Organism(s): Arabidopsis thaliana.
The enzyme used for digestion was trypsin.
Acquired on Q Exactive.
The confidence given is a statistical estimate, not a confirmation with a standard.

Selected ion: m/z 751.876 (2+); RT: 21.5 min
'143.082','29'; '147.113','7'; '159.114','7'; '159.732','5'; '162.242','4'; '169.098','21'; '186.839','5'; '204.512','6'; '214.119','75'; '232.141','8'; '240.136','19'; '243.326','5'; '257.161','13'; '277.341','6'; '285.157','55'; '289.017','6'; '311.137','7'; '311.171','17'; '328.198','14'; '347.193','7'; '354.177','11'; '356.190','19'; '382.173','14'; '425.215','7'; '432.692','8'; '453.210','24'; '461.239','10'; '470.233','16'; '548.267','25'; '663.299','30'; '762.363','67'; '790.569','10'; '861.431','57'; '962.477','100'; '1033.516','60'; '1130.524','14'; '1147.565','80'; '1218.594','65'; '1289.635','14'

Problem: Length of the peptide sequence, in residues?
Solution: The peptide is 16 residues long.

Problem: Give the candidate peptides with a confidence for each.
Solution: AAAAANATVVDSNAEK [confident, 99%]

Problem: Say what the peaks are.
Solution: 147.113 = y1, 347.193 = y3, 461.239 = y4, 548.267 = y5, 663.299 = y6, 762.363 = y7, 861.431 = y8, 962.477 = y9, 1033.516 = y10, 1147.565 = y11, 1218.594 = y12, 1289.635 = y13, 143.082 = b2, 214.119 = b3, 285.157 = b4, 356.190 = b5, 470.233 = b6, 1130.524 = y11-NH3, 453.210 = b6-NH3, 257.161 = a4, 328.198 = a5

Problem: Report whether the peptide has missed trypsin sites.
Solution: None were missed.

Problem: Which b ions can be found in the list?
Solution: b2, b3, b4, b5 and b6.